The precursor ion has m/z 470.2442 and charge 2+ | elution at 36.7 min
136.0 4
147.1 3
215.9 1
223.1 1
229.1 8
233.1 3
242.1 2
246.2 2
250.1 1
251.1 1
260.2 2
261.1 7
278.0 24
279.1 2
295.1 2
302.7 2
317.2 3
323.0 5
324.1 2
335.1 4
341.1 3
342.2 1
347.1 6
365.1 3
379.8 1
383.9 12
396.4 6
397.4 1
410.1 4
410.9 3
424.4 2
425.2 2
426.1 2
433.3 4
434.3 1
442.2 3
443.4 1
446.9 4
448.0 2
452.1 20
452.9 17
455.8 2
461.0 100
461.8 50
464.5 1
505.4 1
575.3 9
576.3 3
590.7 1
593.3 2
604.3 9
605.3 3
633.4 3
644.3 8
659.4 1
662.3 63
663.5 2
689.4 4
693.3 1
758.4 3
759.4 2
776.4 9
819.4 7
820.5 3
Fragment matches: 147.1 [y1 +K] | 246.2 [y2 +V] | 575.3 [y5 +IDT] | 662.3 [y6 +S] | 776.4 [y7 +N] | 278.0 [b2 +YN] | 365.1 [b3 +S] | 593.3 [b5 +ID] | 229.1 [y2-NH3] | 644.3 [y6-H2O] | 758.4 [y7-H2O] | 261.1 [b2-NH3] | 461.0 [p-H2O(2+)] | 663.5 [y6+i]
Proposed peptide: YNSIDTVK (confidence 99%)
Mods: none
Molecular formula: C41H66N10O15
Bond coverage: 6 of 7
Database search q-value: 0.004
Termini: one end was not made by the enzyme
Order not fixed by the main ion series: I4-D5

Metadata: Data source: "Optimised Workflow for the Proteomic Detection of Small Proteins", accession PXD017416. Sample conditions: organism: Bacillus subtilis; strain: 168 trp+; material: cells; extract: Arg-C digest; method: LTQ Orbitrap Elite, CID. Fragmented using CID. Fragments were measured at unit resolution, so match them within 0.5 m/z.